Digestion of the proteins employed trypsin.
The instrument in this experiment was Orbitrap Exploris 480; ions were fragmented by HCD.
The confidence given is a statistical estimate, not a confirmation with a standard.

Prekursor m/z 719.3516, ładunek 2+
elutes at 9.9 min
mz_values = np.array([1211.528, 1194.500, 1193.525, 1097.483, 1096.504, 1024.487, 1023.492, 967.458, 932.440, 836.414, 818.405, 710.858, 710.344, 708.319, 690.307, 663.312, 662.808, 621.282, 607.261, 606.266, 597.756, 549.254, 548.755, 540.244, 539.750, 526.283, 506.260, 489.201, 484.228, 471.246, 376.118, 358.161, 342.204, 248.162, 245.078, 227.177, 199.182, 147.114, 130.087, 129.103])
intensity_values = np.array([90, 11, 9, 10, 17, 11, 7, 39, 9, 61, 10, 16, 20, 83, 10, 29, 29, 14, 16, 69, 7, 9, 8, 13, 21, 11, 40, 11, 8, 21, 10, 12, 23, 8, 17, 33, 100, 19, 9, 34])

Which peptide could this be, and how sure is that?
LIDEMKSDGGSGTK
P(correct): 99%

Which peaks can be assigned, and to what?
129.103 [y1-H2O], 130.087 [y1-NH3], 147.114 [y1], 199.182 [a2], 227.177 [b2], 245.078 [int(DE)], 248.162 [y2], 342.204 [b3], 358.161 [int(IDE)], 376.118 [int(DEM)], 471.246 [b4], 484.228 [y10++], 489.201 [int(IDEM)], 506.260 [y6], 539.750 [y11-H2O++], 540.244 [y11-NH3++], 548.755 [y11++], 549.254 [y11++ 13C], 597.756 [y12-NH3++], 606.266 [y12++], 621.282 [y7], 662.808 [y13++], 663.312 [y13++ 13C], 690.307 [y8-H2O], 708.319 [y8], 710.344 [parent-H2O++], 818.405 [y9-H2O], 836.414 [y9], 932.440 [b8], 967.458 [y10], 1096.504 [y11], 1193.525 [y12-H2O], 1194.500 [y12-NH3], 1211.528 [y12]

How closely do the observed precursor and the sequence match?
+4.8 ppm, based on a calculated m/z of 719.3481.